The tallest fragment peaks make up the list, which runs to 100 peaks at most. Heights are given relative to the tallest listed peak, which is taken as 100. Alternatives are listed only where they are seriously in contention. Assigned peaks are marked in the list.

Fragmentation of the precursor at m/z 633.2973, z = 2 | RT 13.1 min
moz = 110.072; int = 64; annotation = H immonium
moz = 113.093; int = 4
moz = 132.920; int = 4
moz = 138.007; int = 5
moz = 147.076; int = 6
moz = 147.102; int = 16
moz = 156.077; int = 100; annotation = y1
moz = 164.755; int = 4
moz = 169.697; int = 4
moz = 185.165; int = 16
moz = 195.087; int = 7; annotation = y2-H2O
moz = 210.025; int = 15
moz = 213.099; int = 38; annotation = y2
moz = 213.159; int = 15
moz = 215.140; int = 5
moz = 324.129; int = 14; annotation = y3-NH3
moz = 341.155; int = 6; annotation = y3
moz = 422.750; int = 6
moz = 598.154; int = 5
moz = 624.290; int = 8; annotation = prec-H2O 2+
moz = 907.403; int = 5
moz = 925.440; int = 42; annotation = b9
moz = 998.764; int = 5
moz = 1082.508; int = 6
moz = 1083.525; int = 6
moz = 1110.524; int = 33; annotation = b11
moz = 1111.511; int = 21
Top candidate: RPEEIGAGDQGH 75%
Precursor neutral mass: 1264.580 Da

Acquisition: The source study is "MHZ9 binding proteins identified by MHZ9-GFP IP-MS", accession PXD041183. Taxonomy: Oryza sativa. Enzyme used for proteolysis: trypsin. Data were collected on Q Exactive.